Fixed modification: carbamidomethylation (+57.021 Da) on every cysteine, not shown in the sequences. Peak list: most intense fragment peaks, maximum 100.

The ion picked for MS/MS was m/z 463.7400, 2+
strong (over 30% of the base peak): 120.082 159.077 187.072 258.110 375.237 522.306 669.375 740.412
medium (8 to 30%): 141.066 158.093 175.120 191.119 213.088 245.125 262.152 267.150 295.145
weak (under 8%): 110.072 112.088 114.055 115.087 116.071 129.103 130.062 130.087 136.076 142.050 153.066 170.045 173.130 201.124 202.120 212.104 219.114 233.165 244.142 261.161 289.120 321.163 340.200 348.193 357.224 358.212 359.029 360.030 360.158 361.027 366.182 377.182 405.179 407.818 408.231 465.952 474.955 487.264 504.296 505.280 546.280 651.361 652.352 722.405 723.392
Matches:
  DAAFFLSR (confidence 0.99)
PTMs: none
Molecular formula: C43H63N11O12
Precursor error: -0.3 ppm
Matched intensity: 90%
Bond coverage: 6 of 7
Protein match: THO complex subunit 2 (THOC2, Q8NI27)
Residues: 812-819
Measured neutral mass: 925.465 Da
Residues whose order the peaks leave open: D1-A2
Fragment ions: 187.072: b2+ | 522.306: y4+ | 159.077: a2+ | 669.375: y5+ | 740.412: y6+ | 120.082: imm. F | 375.237: y3+ | 258.110: b3+ | 175.120: y1+ | 191.119: int(AF-CO) | 262.152: y2+ | 245.125: y2-NH3+ | 267.150: int(FF-CO) | 295.145: int(FF) | 158.093: y1-NH3+ | 219.114: int(AF) | 233.165: int(FL-CO) | 358.212: y3-NH3+ | 505.280: y4-NH3+ | 366.182: int(AFF) | 261.161: int(FL) | 504.296: y4-H2O+ | 651.361: y5-H2O+ | 652.352: y5-NH3+ | 357.224: y3-H2O+ | 244.142: y2-H2O+ | 112.088: imm. R-NH3 | 173.130: int(LS-CO) | 348.193: int(FLS) | 405.179: b4+ | 201.124: int(LS) | 723.392: y6-NH3+ | 408.231: int(FFL) | 377.182: a4+ | 722.405: y6-H2O+

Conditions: Sample from Homo sapiens. Fragmentation by HCD.